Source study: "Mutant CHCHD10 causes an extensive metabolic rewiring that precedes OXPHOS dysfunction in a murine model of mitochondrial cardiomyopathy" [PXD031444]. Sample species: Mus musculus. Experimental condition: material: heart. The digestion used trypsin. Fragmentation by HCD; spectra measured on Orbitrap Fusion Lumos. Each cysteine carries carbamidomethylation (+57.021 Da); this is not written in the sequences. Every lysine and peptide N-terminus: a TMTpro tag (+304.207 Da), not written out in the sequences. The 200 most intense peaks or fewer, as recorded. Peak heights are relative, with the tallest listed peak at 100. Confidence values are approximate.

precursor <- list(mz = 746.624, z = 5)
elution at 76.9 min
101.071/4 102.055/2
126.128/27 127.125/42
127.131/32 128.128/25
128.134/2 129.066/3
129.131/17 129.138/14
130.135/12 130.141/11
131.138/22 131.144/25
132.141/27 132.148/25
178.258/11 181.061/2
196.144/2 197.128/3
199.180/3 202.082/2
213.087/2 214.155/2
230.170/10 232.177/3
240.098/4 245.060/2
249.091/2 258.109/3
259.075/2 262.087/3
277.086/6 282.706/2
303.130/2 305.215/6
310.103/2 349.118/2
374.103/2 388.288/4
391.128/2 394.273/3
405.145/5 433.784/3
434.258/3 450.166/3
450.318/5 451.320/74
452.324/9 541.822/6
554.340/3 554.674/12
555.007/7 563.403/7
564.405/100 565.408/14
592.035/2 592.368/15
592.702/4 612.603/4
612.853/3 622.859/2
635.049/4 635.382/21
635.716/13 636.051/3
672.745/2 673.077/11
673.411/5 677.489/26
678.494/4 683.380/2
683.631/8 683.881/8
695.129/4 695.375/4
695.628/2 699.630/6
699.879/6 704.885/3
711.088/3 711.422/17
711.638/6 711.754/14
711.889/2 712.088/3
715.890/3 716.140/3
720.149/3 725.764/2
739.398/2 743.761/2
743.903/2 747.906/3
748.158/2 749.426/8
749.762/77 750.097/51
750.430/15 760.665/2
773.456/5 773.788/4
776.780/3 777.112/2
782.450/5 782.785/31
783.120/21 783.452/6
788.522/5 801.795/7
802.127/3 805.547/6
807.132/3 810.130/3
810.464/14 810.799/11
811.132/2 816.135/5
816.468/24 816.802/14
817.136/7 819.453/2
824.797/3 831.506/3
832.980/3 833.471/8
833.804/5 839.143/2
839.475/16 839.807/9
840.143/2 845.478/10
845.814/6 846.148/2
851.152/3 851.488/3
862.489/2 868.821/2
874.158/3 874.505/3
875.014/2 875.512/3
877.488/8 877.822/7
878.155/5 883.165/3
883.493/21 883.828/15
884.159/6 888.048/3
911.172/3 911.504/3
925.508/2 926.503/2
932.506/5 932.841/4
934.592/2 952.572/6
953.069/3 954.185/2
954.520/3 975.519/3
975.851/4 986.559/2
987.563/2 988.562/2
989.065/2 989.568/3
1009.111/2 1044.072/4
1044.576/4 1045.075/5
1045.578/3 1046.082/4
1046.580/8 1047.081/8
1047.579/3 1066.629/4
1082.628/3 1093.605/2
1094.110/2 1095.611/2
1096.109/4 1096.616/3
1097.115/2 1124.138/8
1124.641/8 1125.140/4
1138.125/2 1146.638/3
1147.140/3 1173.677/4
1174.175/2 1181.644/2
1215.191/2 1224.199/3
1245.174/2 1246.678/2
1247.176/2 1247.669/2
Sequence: EKSEFKLELDDVTSNM[Oxidation]EQIIK
Estimated confidence: very high
Modifications: oxidation on M16
Formula: C140[13C]28H278N30[15N]8O52S
Monoisotopic mass: 3728.0700 Da
Bonds covered: 18 of 20
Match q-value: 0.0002
Measured neutral mass: 3728.084 Da
Residues the ladder does not order: S3-E4, F5-K6
Peak assignments:
101.071  Imm-Q
102.055  Imm-E
126.128  tag reporter
127.125  tag reporter
127.131  tag reporter
128.128  tag reporter
128.134  tag reporter
129.131  tag reporter
129.138  tag reporter
130.135  tag reporter
130.141  tag reporter
131.138  tag reporter
131.144  tag reporter
132.141  tag reporter
132.148  tag reporter
202.082  SN internal
240.098  EQ-H2O internal
249.091  M[Oxidation]E-CO internal
258.109  EQ internal
259.075  M[Oxidation]E-H2O internal
262.087  NM[Oxidation] internal
277.086  M[Oxidation]E internal
282.706  y2++
303.130  TSN internal
305.215  whole tag
349.118  SNM[Oxidation] internal
391.128  NM[Oxidation]E internal
405.145  M[Oxidation]EQ internal
433.784  b2++
434.258  b1
450.166  TSNM[Oxidation] internal
451.320  y1
452.324  y1 13C
541.822  b4++
554.674  b6+++
555.007  b6+++ 13C
564.405  y2
565.408  y2 13C
592.368  b7+++
592.702  b7+++ 13C
635.382  b8+++
635.716  b8+++ 13C
636.051  b8+++ 13C2
673.077  b9+++
673.411  b9+++ 13C
677.489  y3
678.494  y3 13C
683.380  y9-H2O++
711.422  b10+++
711.754  b10+++ 13C
712.088  b10+++ 13C2
749.762  b11+++
750.097  b11+++ 13C
750.430  b11+++ 13C2
782.785  b12+++
783.120  b12+++ 13C
783.452  b12+++ 13C2
788.522  y4-NH3
805.547  y4
816.468  b13+++
816.802  b13+++ 13C
817.136  b13+++ 13C2
831.506  b6++
845.478  b14+++
845.814  b14+++ 13C
846.148  b14+++ 13C2
883.165  y17+++
883.493  b15+++
883.828  b15+++ 13C
884.159  b15+++ 13C2
888.048  b7++
932.506  b16+++
932.841  b16+++ 13C
934.592  y5
952.572  b8++
953.069  b8++ 13C
975.519  b17+++
975.851  b17+++ 13C
1009.111  b9++
1066.629  b10++
1082.628  b4
1124.138  b11++
1124.641  b11++ 13C
1125.140  b11++ 13C2
1173.677  b12++
1174.175  b12++ 13C
1215.191  b13-H2O++
1224.199  b13++